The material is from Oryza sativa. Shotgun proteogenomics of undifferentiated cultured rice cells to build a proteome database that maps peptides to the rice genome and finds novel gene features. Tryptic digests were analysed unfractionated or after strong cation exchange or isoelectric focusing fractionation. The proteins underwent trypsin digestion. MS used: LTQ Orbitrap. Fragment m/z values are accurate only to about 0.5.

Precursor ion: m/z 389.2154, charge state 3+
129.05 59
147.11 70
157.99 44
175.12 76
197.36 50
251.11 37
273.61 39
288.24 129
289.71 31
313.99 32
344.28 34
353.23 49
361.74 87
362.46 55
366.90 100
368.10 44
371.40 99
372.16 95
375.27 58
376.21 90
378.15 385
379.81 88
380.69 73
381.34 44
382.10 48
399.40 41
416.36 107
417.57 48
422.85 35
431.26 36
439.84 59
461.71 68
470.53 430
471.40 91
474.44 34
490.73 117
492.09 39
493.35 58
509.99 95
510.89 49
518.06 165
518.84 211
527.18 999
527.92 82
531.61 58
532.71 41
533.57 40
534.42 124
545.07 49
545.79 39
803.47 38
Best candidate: ILHEQEQLR
Certainty: near certain, 99%
Other possibilities: n/a
Theoretical neutral mass: 1164.6251 Da; Error: -0.6 ppm; Explained intensity: 42%; Backbone bonds with an ion: 6 of 8; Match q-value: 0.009; From protein: Eukaryotic translation initiation factor 3 subunit A (Os01g0120800, Q0JR43); Position in protein: 716-724; Measured neutral mass: 1164.624 Da
Marked peaks: 527.18 (y8^2+), 470.53 (y7^2+), 518.06 (y8-18^2+), 288.24 (y2), 416.36 (y3), 366.90 (b6-18^2+), 175.12 (y1), 439.84 (b7^2+), 493.35 (b4)